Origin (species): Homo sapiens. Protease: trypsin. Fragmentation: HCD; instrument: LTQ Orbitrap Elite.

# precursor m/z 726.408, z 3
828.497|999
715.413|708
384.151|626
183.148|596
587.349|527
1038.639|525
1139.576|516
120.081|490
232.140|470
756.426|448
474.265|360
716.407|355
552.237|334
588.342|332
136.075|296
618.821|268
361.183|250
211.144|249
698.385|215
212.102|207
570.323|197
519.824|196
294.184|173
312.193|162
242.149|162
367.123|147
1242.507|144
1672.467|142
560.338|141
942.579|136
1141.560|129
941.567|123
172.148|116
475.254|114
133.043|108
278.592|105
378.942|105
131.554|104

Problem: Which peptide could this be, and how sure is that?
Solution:
1. LPLTYPAPNGDPILQLLEGR [0.90]

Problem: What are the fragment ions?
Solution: y2 232.140; y3 361.183; y4 474.265; y5 587.349; y5++ 294.184; y6 715.413; y7 828.497; y8 941.567; y9 1038.639; y9++ 519.824; b2 211.144; b5 588.342; b7 756.426; b11 1139.576; y6-NH3 698.385; b5-H2O 570.323; a2 183.148; int. PN 212.102; int. LQ 242.149; int. PLT 312.193; int. PNGD 384.151; int. PLTY 475.254; int. PAPNGD 552.237; imm. Y 136.075

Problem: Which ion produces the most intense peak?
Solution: The peak at m/z 828.497 belongs to y7, i.e. the last 7 residues (LQLLEGR), charge 1+.

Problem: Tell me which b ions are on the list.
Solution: b2, b5, b7 and b11.

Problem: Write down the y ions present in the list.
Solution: y2, y3, y4, y5, y6, y7, y8 and y9.